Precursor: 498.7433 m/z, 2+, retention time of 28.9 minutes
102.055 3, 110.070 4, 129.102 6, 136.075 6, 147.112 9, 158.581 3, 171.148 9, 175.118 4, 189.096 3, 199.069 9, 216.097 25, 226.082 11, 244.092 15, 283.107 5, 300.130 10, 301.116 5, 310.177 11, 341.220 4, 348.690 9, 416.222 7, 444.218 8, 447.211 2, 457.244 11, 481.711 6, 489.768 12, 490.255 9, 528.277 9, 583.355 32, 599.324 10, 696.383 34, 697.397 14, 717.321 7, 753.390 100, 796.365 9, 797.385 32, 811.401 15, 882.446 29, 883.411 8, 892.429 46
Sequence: NEGPAAFYK, probability 99%
Modifications: none
Error: +0.8 ppm
Backbone bonds with an ion: 8 of 8
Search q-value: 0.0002
Protein: Citrate transport protein (sea, Q7KSQ0)
Location: 277-285
Peak identities:
102.055 3 immonium E, 110.070 4 unassigned, 129.102 6 y1-H2O, 136.075 6 immonium Y, 147.112 9 y1, 158.581 3 unassigned, 171.148 9 unassigned, 175.118 4 unassigned, 189.096 3 unassigned, 199.069 9 unassigned, 216.097 25 a2, 226.082 11 b2-H2O, 244.092 15 b2, 283.107 5 b3-H2O, 300.130 10 unassigned, 301.116 5 b3, 310.177 11 y2, 341.220 4 unassigned, 348.690 9 y6^2+, 416.222 7 unassigned, 444.218 8 unassigned, 447.211 2 unassigned, 457.244 11 y3, 481.711 6 unassigned, 489.768 12 unassigned, 490.255 9 unassigned, 528.277 9 y4, 583.355 32 unassigned, 599.324 10 y5, 696.383 34 y6, 697.397 14 unassigned, 717.321 7 unassigned, 753.390 100 y7, 796.365 9 unassigned, 797.385 32 unassigned, 811.401 15 unassigned, 882.446 29 y8, 883.411 8 unassigned, 892.429 46 unassigned

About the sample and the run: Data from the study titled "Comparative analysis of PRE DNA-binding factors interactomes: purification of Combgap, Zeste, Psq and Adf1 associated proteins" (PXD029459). The sample material stems from Drosophila melanogaster. Recorded for this sample: strain: S2 cells; material: nuclear extract; extract: immunoprecipitation eluate. Proteins were cut into peptides with trypsin. Measured on Orbitrap Fusion Lumos.